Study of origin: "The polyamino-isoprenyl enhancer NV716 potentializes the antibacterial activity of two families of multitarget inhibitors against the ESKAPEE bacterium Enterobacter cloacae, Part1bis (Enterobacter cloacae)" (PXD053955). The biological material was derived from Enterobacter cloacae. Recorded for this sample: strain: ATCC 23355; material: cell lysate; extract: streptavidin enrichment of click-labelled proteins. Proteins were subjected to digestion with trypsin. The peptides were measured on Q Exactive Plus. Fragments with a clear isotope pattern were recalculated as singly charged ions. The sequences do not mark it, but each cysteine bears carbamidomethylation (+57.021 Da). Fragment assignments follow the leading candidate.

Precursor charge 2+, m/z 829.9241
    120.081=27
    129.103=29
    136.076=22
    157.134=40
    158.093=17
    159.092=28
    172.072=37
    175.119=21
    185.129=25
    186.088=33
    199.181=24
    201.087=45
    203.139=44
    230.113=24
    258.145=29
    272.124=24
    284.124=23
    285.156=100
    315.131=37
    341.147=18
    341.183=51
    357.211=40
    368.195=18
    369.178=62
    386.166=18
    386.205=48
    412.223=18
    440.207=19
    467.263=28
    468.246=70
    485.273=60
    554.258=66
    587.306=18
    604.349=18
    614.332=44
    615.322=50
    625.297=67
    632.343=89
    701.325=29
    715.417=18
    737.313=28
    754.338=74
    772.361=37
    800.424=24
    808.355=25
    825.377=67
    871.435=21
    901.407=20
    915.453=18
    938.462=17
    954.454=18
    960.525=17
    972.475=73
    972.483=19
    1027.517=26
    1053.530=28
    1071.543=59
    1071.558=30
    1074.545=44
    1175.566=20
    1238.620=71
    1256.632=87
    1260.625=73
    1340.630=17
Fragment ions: 203.139 y2, 1027.517 y11, 230.113 b2, 386.205 b4, 485.273 b5, 632.343 b6, 800.424 b8, 915.453 b9, 972.475 b10, 1071.543 b11, 1256.632 b13, 185.129 y2-18, 368.195 b4-18, 369.178 b4-17, 467.263 b5-18, 468.246 b5-17, 614.332 b6-18, 615.322 b6-17, 1053.530 b11-18, 1238.620 b13-18, 604.349 a6, 158.093 internal NA-28, 186.088 internal NA, 201.087 internal AE, 258.145 internal TGV, 272.124 internal DGV, 284.124 internal PAD, 285.156 internal VNA, 315.131 internal NAE, 341.147 internal PADG, 357.211 internal TGVV, 386.166 internal DGVN, 554.258 internal PADGVN, 120.081 imm(F)
Likeliest peptide: QTGVVFPADGVNAEAIA, 0.99
Mods: none; Calculated monoisotopic mass: 1657.8312 Da; Intensity explained: 60%; Cleavages seen: 10 of 16; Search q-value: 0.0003; From protein: Gfo/Idh/MocA family oxidoreductase (HWQ14_08135, A0A7H8UCR8); Organism: Enterobacter cloacae; Observed mass: 1657.834 Da; Order not fixed by the main ion series: Q1-T2, G3-V4, P7-A8, N12-A13, E14-A15, I16-A17